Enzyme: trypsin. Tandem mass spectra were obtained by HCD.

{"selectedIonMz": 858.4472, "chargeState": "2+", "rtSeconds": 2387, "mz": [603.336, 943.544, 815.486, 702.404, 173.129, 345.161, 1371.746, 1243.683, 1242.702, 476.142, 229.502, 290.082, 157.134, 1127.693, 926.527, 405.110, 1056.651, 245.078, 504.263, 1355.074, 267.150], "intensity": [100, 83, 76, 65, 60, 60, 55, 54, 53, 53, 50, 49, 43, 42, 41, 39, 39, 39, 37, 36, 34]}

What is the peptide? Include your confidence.
IAC[+57.0215]EDALQIVVEDIK
Reliability: 99%

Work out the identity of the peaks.
a2 (157.134), internal ED (245.078), internal C[+57.0215]E (290.082), b3 (345.161), internal C[+57.0215]ED (405.110), internal AC[+57.0215]ED (476.142), y4 (504.263), y5 (603.336), y6 (702.404), y7 (815.486), y8-NH3 (926.527), y8 (943.544), y11 (1242.702), y12 (1371.746)